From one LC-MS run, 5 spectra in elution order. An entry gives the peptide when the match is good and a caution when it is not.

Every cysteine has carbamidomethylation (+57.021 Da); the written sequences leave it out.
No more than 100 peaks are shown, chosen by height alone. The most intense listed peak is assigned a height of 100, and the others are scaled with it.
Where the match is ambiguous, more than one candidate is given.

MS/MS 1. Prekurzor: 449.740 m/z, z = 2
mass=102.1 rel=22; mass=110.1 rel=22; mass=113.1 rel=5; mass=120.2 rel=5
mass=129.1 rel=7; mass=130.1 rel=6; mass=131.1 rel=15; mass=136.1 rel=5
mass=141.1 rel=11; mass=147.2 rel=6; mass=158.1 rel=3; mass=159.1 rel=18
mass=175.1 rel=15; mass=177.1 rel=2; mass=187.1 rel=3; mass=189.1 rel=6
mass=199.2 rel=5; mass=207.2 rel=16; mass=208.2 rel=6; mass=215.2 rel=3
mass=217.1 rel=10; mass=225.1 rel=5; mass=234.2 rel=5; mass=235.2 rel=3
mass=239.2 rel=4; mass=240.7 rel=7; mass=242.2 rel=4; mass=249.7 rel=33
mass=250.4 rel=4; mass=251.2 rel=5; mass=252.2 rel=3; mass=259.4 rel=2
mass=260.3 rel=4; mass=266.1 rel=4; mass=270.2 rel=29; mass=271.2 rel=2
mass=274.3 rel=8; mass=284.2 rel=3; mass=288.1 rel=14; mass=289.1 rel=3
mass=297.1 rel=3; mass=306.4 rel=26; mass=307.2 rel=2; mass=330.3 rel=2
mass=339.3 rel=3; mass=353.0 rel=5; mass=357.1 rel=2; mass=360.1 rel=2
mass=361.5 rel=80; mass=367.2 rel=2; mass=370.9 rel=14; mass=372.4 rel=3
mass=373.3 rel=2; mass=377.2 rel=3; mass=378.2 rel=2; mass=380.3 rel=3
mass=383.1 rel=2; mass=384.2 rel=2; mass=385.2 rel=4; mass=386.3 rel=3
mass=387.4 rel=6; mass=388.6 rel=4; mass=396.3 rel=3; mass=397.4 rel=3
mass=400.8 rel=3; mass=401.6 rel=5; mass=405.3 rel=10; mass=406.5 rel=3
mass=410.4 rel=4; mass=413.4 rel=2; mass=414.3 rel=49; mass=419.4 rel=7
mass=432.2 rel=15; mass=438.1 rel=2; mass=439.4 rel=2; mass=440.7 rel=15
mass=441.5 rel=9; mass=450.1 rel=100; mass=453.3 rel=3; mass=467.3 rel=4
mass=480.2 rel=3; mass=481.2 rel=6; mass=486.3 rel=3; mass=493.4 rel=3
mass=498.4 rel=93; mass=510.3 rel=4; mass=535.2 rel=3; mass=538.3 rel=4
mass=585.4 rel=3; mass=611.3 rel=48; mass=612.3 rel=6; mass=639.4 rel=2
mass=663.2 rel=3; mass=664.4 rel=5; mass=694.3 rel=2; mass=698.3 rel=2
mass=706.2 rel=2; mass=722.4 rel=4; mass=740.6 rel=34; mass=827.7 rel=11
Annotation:
110.1 → imm(H)
131.1 → a2
141.1 → b2-18
159.1 → b2
175.1 → y1
249.7 → y4^2
260.3 → a3
270.2 → b3-18
274.3 → y2
288.1 → b3
306.4 → y5^2
361.5 → y3
370.9 → y6^2
405.3 → y7-18^2
414.3 → y7^2
440.7 → precursor-18^2
498.4 → y4
538.3 → b5
611.3 → y5
612.3 → y5 isotope
722.4 → y6-18
740.6 → y6
827.7 → y7
Assignment: ASELHSVR
Conf.: high, 99%
Modifications: none
Measured neutral mass: 897.465 Da
Order not fixed by the main ion series: none

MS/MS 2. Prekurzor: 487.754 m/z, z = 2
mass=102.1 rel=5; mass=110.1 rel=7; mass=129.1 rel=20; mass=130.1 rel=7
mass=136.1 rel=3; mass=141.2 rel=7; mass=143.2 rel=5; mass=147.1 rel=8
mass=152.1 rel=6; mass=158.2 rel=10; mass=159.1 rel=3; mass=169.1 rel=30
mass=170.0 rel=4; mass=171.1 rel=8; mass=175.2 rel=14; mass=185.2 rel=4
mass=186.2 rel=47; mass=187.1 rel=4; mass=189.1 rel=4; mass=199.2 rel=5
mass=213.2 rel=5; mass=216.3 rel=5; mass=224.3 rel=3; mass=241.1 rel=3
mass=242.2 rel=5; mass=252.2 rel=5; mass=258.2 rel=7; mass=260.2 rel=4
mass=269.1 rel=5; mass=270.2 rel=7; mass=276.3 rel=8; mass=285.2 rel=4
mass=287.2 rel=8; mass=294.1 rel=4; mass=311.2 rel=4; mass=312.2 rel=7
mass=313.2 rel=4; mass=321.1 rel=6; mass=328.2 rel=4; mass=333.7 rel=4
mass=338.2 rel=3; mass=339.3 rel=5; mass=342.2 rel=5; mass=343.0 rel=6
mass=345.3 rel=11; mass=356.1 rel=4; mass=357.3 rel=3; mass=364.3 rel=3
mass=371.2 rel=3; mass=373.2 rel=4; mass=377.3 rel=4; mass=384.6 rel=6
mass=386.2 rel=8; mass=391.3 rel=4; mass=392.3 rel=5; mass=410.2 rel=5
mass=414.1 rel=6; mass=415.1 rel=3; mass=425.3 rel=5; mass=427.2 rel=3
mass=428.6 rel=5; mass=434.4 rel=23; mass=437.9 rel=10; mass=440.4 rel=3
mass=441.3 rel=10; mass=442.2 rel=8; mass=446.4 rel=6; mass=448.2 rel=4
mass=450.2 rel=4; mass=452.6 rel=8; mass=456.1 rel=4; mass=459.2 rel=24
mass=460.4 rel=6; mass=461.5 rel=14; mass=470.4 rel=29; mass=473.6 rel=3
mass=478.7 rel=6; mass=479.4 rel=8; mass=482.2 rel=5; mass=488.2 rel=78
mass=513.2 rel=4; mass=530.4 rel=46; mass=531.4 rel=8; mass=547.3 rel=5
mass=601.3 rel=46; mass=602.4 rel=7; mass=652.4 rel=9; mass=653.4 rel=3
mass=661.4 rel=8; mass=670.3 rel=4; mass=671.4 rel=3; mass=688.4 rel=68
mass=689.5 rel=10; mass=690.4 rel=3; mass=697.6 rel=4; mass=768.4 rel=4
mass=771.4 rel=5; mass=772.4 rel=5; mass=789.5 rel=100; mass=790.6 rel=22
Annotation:
158.2 → a2 or y1-17
169.1 → b2-17
175.2 → y1
186.2 → b2
269.1 → b3-18
287.2 → b3
328.2 → y3-17
345.3 → y3
427.2 → b5-18
441.3 → y4-18
459.2 → y4
460.4 → y4 isotope
530.4 → y5
531.4 → y5 isotope
601.3 → y6
688.4 → y7
689.5 → y7 isotope
789.5 → y8
790.6 → y8 isotope
Assignment: GQTSAANGLR
Conf.: high, 99%
Modifications: none
Measured neutral mass: 973.493 Da
Order not fixed by the main ion series: G1-Q2, G8-L9

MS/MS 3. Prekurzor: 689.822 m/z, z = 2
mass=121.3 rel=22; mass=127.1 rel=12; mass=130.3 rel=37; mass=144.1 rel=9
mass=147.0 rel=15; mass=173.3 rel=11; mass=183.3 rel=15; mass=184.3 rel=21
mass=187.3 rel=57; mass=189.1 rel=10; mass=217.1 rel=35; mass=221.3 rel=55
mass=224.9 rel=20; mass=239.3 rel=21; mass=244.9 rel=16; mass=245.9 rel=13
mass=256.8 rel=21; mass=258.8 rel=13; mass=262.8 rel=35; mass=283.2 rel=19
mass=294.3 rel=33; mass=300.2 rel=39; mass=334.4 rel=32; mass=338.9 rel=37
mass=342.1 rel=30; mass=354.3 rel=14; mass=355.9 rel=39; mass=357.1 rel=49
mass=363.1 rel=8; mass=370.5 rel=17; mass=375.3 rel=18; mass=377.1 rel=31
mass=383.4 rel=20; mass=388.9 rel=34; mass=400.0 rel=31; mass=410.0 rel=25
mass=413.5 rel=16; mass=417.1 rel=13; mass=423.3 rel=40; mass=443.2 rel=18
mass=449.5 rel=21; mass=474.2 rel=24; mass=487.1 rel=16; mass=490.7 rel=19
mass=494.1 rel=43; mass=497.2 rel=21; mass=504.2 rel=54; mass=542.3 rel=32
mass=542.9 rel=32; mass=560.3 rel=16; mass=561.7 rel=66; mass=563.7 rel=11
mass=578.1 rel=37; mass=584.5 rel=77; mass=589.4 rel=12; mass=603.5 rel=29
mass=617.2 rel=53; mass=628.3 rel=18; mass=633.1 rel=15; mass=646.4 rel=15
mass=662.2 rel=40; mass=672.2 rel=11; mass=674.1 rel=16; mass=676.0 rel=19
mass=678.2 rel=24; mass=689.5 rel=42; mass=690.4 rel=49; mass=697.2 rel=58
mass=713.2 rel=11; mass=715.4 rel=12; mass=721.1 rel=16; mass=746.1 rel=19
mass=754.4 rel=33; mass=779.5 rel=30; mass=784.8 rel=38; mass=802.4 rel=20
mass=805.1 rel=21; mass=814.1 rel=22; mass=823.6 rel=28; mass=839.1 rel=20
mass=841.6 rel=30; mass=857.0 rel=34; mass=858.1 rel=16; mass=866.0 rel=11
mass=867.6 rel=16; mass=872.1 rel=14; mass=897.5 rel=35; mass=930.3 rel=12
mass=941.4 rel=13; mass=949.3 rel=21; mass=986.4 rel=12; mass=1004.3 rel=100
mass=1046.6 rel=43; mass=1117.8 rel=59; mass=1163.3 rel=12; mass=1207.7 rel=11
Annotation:
147.0 → y1
244.9 → b2-17
357.1 → b3-18
487.1 → b4-17 or y4-17
504.2 → y4 or b4
617.2 → y5
633.1 → b5
1004.3 → y8
Assignment: M(ox)NLEEELDELK
Conf.: high, 98%
Modifications: oxidation on M1
Measured neutral mass: 1377.629 Da
Order not fixed by the main ion series: M1-L3, L7-L10

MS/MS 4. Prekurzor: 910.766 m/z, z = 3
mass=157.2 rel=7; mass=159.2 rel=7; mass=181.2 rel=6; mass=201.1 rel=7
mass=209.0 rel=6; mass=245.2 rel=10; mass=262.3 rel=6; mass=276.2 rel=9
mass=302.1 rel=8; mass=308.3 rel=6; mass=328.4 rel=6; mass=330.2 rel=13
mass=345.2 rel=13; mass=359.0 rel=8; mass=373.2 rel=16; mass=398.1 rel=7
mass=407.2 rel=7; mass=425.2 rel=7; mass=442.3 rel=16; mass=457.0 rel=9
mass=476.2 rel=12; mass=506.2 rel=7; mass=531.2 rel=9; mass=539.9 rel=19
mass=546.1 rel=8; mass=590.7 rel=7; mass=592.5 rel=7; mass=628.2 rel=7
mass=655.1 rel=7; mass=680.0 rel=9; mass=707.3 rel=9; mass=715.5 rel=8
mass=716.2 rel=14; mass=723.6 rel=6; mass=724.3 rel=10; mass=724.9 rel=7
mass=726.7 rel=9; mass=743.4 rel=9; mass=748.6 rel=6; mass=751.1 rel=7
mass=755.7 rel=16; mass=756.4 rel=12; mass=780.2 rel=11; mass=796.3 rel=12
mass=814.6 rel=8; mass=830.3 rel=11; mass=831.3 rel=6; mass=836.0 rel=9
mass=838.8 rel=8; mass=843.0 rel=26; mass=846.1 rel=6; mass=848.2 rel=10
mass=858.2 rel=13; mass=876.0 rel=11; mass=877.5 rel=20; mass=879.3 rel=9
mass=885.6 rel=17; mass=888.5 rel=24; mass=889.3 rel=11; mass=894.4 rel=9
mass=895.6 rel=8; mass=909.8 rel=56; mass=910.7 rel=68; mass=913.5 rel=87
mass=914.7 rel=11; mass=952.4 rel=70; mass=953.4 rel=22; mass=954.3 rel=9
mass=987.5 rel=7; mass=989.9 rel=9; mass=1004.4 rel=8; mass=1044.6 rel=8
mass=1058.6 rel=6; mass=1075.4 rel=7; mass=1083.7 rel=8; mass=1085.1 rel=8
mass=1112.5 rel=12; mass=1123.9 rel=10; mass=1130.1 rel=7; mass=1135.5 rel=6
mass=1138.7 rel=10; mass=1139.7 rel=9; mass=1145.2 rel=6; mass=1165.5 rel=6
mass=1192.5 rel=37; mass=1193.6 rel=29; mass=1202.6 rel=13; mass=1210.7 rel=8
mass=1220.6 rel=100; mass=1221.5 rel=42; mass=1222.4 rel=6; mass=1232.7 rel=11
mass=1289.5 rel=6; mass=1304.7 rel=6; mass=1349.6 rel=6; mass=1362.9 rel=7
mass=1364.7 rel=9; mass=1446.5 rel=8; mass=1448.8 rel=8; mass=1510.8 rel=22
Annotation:
157.2 → y1-18
707.3 → y13^2
743.4 → b7
913.5 → b9
914.7 → b9 isotope
952.4 → y8
953.4 → y8 isotope
1123.9 → y21^2
1192.5 → y11-17
1193.6 → y11-17 isotope
1202.6 → b12-18
1220.6 → b12
1221.5 → b12 isotope
1510.8 → y14
Assignment: ARDAAEEVAPPLPM(ox)GASVPSIDSM(ox)MR
Conf.: low, 55%
Alternatives: ARDAAEEVAPPLPM(ox)GASVPSIDSMM(ox)R, low, 45%
The peaks do not settle the modification site.
Measured neutral mass: 2729.276 Da

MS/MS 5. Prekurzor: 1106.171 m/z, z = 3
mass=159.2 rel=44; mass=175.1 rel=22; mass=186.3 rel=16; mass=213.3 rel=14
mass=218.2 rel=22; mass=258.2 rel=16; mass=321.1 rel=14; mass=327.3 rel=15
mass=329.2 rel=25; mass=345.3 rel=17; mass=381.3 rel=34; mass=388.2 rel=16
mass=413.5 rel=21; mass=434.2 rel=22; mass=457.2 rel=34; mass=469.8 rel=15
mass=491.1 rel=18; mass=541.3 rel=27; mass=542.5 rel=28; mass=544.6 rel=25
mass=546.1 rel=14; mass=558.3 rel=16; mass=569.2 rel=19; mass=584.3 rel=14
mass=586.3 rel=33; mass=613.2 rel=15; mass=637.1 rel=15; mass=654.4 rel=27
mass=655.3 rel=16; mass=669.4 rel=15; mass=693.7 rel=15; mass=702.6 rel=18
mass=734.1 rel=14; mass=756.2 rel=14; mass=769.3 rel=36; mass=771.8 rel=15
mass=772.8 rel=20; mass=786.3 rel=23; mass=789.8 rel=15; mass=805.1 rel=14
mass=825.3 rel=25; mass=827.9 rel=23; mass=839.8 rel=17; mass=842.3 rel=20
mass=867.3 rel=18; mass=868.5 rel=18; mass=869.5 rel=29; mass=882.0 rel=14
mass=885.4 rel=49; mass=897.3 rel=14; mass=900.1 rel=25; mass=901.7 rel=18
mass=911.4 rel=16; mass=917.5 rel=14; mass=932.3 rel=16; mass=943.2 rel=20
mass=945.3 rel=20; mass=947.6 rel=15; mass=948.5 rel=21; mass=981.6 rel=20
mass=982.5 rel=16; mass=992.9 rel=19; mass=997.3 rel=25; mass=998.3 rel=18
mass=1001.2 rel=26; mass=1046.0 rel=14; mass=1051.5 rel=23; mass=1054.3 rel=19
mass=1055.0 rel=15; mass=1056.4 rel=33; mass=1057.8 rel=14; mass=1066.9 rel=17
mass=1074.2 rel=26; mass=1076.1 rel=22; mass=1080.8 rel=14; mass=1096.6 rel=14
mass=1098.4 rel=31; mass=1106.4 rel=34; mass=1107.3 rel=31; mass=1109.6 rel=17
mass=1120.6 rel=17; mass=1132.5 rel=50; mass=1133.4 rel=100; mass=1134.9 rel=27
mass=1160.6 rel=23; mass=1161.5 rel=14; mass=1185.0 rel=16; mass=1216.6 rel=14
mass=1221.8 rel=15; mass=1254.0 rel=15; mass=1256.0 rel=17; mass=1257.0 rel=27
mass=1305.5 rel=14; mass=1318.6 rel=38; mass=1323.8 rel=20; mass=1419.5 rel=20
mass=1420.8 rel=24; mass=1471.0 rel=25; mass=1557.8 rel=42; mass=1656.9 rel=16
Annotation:
159.2 → imm(W)
218.2 → y2
258.2 → b2
329.2 → y3-18 or b6^2
345.3 → b3
434.2 → y4
569.2 → b5-17
586.3 → b5
769.3 → b7-17
786.3 → b7
867.3 → y15^2 or b8-18
868.5 → b8-17
885.4 → b8 or b16^2
917.5 → y8-17
932.3 → y16^2
981.6 → b9-17
1054.3 → y18^2
1132.5 → y10
1216.6 → y21^2
1257.0 → b22^2 or y22-18^2
1318.6 → y11
1419.5 → y12
Assignment: QESLQAEVIPDPM(ox)EGEQTWPTEEELSEAK
Conf.: high, 99%
Modifications: oxidation on M13
Measured neutral mass: 3315.491 Da
Order not fixed by the main ion series: Q1-E2, L4-Q5, A6-E7, I9-D11, P12-M13, E14-Q17, P20-L25, S26-E27, A28-K29

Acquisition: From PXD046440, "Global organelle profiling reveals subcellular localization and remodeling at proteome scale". Species in the dataset: Homo sapiens and Human coronavirus OC43. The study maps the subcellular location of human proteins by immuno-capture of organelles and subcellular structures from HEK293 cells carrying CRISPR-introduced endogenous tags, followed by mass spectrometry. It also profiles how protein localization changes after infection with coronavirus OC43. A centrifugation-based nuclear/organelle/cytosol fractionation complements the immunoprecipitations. Sample conditions: strain: HEK293; material: cells. Proteolysis: trypsin. The spectra come from Orbitrap Fusion Lumos, and fragmentation was by HCD. Fragments were measured at unit resolution, so match them within 0.5 m/z.